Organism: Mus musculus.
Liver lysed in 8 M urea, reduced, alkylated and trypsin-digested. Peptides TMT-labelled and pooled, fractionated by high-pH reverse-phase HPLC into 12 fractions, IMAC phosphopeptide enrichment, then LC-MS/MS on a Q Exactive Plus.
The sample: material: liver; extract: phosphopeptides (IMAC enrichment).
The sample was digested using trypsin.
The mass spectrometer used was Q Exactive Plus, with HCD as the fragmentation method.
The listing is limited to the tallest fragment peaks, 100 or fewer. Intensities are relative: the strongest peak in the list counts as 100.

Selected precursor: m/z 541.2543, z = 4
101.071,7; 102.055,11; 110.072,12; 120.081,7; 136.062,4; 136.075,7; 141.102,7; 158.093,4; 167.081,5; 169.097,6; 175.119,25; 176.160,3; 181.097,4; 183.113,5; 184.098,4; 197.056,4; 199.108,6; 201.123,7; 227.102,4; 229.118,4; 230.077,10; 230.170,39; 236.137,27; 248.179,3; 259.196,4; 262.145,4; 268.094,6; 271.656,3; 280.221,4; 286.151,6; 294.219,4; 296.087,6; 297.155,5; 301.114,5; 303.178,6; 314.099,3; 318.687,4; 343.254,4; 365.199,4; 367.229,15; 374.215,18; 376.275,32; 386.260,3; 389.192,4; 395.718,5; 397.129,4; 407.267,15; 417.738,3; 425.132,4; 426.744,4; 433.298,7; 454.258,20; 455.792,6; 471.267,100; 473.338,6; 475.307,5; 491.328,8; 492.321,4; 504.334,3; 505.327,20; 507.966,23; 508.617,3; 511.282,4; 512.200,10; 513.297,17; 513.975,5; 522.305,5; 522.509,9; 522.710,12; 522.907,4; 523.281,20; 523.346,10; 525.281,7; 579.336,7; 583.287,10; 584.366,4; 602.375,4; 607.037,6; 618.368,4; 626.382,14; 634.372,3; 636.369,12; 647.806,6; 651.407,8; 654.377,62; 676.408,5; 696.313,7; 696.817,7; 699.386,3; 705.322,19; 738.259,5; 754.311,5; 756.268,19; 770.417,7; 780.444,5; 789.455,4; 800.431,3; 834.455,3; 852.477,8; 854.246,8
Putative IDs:
#1 (tmt)-HSSLPTES(ph)DEDIAPAQR (more likely than not, 80%)
#2 (tmt)-HSS(ph)LPTESDEDIAPAQR (less likely, 10%)
#3 (tmt)-HSSLPT(ph)ESDEDIAPAQR (less likely, 5%)
Protein match: AP-3 complex subunit delta-1 (Ap3d1, O54774); Measured neutral mass: 2160.988 Da
Interpreted peaks for the first candidate: 471.267 -> y4+ | 654.377 -> b4+ | 230.170 -> whole tag | 236.137 -> y4++ | 175.119 -> y1+ | 523.281 -> b3-H2O+ | 454.258 -> b2+ | 705.322 -> b11-H3PO4++ | 374.215 -> y3+ | 513.297 -> a3+ | 367.229 -> b1+ | 626.382 -> a4+ | 110.072 -> imm H | 636.369 -> b4-H2O+ | 102.055 -> imm E | 583.287 -> b9-H3PO4++ | 852.477 -> b6+ | 201.123 -> int(SL) | 525.281 -> y5-NH3+ | 770.417 -> y7+ | 141.102 -> int(AP-CO) | 101.071 -> imm Q | 199.108 -> int(PT) | 286.151 -> y2-NH3+ | 303.178 -> y2+ | 647.806 -> b10-H3PO4++ | 169.097 -> int(AP) | 754.311 -> b11++ | 297.155 -> int(PAQ) | 183.113 -> int(SL-H2O) | 181.097 -> int(PT-H2O) | 262.145 -> b3-H2O++ | 426.744 -> b6++ | 318.687 -> b4-H2O++ | 229.118 -> int(DI) | 158.093 -> y1-NH3+ | 417.738 -> b6-H2O++ | 271.656 -> y5++